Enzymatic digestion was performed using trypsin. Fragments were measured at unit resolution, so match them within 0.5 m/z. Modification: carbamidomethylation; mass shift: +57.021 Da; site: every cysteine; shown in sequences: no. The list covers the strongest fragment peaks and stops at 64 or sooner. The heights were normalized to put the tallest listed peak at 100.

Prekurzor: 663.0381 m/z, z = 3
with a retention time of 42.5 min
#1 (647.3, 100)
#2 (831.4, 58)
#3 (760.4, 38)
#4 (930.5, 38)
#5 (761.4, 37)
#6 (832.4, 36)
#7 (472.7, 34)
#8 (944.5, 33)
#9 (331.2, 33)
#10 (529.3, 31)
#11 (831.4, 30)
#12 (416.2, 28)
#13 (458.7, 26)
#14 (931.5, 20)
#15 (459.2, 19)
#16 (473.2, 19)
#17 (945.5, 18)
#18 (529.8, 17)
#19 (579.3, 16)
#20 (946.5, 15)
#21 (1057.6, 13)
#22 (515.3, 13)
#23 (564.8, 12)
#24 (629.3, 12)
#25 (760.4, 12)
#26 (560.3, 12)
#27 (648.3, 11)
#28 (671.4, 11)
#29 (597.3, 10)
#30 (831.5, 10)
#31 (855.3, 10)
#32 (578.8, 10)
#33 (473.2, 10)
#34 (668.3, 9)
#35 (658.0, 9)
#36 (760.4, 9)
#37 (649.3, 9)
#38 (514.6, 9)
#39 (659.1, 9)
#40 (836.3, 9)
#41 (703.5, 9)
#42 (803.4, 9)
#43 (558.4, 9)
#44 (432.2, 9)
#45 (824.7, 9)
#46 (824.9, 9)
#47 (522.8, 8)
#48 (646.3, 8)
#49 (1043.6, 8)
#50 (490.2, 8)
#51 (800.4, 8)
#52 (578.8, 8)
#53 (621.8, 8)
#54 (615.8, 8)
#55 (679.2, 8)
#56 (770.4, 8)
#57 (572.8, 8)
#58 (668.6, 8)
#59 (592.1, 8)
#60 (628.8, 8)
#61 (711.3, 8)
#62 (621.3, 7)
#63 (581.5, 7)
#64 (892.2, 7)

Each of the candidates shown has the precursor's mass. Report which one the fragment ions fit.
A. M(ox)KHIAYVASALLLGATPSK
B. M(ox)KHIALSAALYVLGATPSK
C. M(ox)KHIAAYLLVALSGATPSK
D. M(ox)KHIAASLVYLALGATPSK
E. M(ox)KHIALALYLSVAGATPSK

Chosen: C (M(ox)KHIAAYLLVALSGATPSK).

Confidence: 0.99
Peak annotations:
| m/z | ion |
|---|---|
| 331.2 | y3 |
| 432.2 | y4 |
| 560.3 | y6 |
| 647.3 | y7 |
| 760.4 | y8 |
| 930.5 | y10 |
| 1043.6 | y11 |
| 522.8 | y11++ |
| 597.3 | b5 |
| 668.3 | b6 |
| 944.5 | b8 |
| 472.7 | b8++ |
| 1057.6 | b9 |
| 529.3 | b9++ |
| 671.4 | b12++ |
| 629.3 | y7-H2O |
| 803.4 | a7 |
| 416.2 | y9++ or b7++ |
| 578.8 | y12++ or b10++ |
| 831.4 | y9 or b7 |
| 648.3 | y7 isotope |
| 931.5 | y10 isotope |
| 945.5 | b8 isotope |